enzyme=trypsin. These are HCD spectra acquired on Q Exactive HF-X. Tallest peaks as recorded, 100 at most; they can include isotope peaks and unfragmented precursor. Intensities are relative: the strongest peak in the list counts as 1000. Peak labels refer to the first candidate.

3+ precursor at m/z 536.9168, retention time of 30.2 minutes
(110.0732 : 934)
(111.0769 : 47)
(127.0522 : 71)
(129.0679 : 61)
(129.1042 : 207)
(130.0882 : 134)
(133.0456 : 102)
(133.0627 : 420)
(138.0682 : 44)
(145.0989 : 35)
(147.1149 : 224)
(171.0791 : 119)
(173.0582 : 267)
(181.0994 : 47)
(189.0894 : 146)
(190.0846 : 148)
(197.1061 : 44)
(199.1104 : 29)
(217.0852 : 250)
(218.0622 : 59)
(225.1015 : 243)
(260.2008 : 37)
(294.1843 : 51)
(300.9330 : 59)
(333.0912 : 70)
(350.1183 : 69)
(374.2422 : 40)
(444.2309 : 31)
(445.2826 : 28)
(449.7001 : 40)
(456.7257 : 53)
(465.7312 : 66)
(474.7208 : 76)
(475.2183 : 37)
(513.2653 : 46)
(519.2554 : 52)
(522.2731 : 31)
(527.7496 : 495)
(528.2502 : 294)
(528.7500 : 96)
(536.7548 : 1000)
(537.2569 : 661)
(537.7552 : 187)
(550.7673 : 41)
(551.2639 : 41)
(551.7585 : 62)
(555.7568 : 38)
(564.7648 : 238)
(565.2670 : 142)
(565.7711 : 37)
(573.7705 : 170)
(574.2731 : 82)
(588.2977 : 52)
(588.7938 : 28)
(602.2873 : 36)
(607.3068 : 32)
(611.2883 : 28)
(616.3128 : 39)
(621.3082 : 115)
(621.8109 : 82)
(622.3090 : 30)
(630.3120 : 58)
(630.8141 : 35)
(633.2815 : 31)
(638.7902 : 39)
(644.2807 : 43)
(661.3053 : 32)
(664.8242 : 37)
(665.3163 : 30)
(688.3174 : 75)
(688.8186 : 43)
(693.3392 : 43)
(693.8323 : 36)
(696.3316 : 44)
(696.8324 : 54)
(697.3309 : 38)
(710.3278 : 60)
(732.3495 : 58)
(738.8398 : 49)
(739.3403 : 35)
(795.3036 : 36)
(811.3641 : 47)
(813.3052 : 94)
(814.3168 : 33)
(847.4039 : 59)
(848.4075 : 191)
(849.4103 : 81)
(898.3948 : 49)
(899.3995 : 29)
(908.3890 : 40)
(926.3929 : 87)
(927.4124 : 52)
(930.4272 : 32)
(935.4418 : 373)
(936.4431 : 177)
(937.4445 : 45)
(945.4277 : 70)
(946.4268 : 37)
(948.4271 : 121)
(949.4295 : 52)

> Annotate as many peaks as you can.
imm H 110.0732 | y1 133.0627 | y2-NH3 173.0582 | b2 217.0852 | b11-H2O++ 564.7648 | b11++ 573.7705 | y2 190.0846 | a2 189.0894 | b11-H2O++ isotope 565.2670 | b9 948.4271 | b12-H2O++ 621.3082 | imm C(cam) 133.0456 | b11++ isotope 574.2731 | b12-H2O++ isotope 621.8109 | b9++ 474.7208 | y13-NH3++ 688.3174 | y3-NH3 333.0912 | y3 350.1183 | b13++ 710.3278 | int. C(cam)G 218.0622 | b12++ 630.3120 | y13++ 696.8324 | y8 927.4124 | b9 isotope 949.4295 | b14++ 738.8398 | b8 811.3641 | imm H isotope 111.0769 | int. PT-H2O 181.0994 | y13-NH3++ isotope 688.8186 | y6-NH3 644.2807 | y13++ isotope 697.3309 | b9++ isotope 475.2183 | b11-H2O++ 2nd isotope 565.7711 | b14++ isotope 739.3403 | b12++ isotope 630.8141 | y6 661.3053 | b9-H2O 930.4272 | b12-H2O++ 2nd isotope 622.3090 | int. PT 199.1104 | b6 611.2883

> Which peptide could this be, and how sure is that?
TDVGTHAEHPTLC(cam)GN
Assignment confidence: very high, 99%
Runners-up: none in contention